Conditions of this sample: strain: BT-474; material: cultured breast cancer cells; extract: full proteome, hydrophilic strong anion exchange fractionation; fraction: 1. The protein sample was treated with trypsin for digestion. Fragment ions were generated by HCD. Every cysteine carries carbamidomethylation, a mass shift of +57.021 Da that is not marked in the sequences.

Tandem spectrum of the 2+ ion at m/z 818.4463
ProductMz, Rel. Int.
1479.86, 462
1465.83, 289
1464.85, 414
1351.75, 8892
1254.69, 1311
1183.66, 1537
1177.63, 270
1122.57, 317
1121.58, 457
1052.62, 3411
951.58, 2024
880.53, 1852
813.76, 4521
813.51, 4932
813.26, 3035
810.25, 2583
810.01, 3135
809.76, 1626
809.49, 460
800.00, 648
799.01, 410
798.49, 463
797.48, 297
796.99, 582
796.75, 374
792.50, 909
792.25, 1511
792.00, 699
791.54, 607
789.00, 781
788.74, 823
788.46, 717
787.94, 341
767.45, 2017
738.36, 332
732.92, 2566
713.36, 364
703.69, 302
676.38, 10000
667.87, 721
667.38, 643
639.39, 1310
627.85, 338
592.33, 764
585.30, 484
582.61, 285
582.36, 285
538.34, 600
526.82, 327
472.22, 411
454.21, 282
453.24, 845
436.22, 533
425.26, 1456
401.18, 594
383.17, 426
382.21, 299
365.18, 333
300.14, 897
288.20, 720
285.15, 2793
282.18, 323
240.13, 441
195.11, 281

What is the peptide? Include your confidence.
#1 [+43.0058]-QLPAMTALQTLHLR, 0.90

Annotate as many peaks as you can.
int(LPA) = 282.18, b2 = 285.15, y2 = 288.20, int(PAM) = 300.14, b3-NH3 = 365.18, b3 = 382.21, y3 = 425.26, b4-NH3 = 436.22, b4 = 453.24, int(PAMTA) = 472.22, y9++ = 526.82, y4 = 538.34, int(PAMTAL) = 585.30, y10++ = 592.33, y11++ = 627.85, y5 = 639.39, y12-H2O++ = 667.38, y12-NH3++ = 667.87, y12++ = 676.38, y13++ = 732.92, b7-H2O = 738.36, y6 = 767.45, y7 = 880.53, y9 = 1052.62, y10 = 1183.66, y11 = 1254.69, y12 = 1351.75

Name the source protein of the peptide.
Protein flightless-1 homolog (FLII, Q13045), residues 193 to 206.

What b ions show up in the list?
b2, b3 and b4.

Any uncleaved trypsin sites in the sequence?
There are none.

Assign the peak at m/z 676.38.
That peak, m/z 676.38, is y12++: the last 12 residues (PAMTALQTLHLR), charge 2+.